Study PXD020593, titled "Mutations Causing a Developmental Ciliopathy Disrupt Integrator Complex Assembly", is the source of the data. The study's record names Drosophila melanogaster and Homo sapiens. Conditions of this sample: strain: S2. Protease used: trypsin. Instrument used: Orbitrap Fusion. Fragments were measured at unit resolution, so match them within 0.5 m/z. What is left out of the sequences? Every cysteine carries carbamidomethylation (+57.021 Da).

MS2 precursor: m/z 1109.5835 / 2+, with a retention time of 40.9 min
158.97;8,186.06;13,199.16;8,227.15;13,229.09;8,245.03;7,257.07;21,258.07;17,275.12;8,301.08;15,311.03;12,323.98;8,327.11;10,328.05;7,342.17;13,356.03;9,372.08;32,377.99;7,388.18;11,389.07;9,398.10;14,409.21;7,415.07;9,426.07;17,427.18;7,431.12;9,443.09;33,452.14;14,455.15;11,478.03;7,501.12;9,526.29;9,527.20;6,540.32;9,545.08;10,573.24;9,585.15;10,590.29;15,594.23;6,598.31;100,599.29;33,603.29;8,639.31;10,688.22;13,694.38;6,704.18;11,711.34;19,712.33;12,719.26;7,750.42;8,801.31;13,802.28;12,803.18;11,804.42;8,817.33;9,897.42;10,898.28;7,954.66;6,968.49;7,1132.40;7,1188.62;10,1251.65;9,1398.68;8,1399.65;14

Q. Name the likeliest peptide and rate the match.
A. DANAAFETPIGYAWLPLLQK (99%)

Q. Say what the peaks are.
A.
mz,ion
257.07,y2-H2O
275.12,y2
301.08,b3
372.08,b4
388.18,y3
415.07,a5
426.07,b5-NH3
427.18,b5-NH3 iso1
443.09,b5
573.24,b6-NH3
590.29,b6
598.31,y5
599.29,y5 iso1
694.38,y6-NH3
711.34,y6
719.26,b7
750.42,y13++
897.42,y7
968.49,y8
1188.62,y10
1398.68,y12

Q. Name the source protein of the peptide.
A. Zizimin, isoform K (Ziz, M9PCG3, Drosophila melanogaster), residues 898 to 917.

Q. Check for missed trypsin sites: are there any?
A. Zero missed sites.